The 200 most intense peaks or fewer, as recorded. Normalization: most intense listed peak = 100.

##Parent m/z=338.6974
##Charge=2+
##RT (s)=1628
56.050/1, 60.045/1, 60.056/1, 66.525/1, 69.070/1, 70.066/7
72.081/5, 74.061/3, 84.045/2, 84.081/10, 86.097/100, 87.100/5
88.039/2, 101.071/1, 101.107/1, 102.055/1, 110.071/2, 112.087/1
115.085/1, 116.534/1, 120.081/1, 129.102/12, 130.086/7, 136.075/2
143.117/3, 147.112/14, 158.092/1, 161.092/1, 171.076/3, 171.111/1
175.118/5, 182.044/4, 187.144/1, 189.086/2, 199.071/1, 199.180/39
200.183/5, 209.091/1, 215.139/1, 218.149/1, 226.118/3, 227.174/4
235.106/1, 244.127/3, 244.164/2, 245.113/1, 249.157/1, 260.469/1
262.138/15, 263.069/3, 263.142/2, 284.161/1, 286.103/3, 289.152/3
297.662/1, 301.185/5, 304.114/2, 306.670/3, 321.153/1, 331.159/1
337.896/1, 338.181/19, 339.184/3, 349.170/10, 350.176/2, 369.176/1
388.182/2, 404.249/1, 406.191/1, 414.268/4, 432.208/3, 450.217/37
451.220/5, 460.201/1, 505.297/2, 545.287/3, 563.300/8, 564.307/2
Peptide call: ILTVSGS
ID confidence: likely
Precursor neutral mass: 675.380 Da
Labelled peaks:
Imm-S: 60.05
Imm-V: 72.08
Imm-T: 74.06
Imm-L/I: 86.10
Imm-L/I isotope: 87.10
y1-H2O: 88.04
internal-LT-CO: 187.14
a2: 199.18
a2 isotope: 200.18
internal-LT: 215.14
internal-VSG-H2O: 226.12
b2: 227.17
internal-VSG: 244.13
y4-H2O: 331.16
y4: 349.17
y4 isotope: 350.18
y5-H2O: 432.21
y5: 450.22
y5 isotope: 451.22
y6-H2O: 545.29
y6: 563.30
y6 isotope: 564.31

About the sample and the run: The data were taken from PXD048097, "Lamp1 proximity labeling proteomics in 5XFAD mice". The sample under study is from Mus musculus. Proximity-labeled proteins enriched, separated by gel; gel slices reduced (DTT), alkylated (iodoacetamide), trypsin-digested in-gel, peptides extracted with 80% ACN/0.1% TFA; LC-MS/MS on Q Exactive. Experimental condition: treatment: proximity labeling with Lamp1 bait. Peptides were generated by digestion with trypsin. Note that the data were acquired on Q Exactive with HCD fragmentation.